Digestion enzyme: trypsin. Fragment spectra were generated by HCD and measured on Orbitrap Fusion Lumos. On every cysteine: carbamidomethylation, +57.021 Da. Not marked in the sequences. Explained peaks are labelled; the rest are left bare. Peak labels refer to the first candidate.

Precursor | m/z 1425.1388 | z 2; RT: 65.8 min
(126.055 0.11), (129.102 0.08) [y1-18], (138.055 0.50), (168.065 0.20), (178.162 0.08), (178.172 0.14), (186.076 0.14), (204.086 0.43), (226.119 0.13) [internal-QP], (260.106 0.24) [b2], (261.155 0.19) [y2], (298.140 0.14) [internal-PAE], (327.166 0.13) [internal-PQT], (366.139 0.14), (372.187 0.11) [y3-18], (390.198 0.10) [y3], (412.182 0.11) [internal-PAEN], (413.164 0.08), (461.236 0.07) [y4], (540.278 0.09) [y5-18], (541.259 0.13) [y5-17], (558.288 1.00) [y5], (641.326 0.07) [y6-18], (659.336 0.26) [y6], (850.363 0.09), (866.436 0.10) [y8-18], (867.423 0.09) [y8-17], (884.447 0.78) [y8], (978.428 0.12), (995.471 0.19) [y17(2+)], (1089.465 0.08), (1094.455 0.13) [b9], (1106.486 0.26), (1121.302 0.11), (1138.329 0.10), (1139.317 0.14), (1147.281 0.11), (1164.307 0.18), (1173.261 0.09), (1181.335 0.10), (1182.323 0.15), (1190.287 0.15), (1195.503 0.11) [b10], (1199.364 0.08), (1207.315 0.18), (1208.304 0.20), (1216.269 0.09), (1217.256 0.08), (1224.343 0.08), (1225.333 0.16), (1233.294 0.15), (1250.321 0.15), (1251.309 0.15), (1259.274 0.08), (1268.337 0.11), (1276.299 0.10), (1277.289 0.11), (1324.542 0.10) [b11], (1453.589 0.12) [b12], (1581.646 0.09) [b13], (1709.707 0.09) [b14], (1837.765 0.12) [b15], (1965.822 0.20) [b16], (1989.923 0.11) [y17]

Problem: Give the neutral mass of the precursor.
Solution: It is 2848.263 Da, since (m/z − 1.00728) × 2 gives that value.

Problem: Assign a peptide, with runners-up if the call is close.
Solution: MQVDQEEPHTEEQQQQPQTPAENK
Conf.: 99%
Other possibilities: none found

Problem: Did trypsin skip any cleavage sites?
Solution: It has none.

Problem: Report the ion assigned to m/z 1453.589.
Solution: At m/z 1453.589: b12, corresponding to the first 12 residues (MQVDQEEPHTEE), charge 1+.

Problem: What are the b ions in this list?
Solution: b2, b9, b10, b11, b12, b13, b14, b15 and b16.

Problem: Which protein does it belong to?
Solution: Heat shock 70 kDa protein 4 (Hspa4, Q61316, Mus musculus), residues 522 to 545.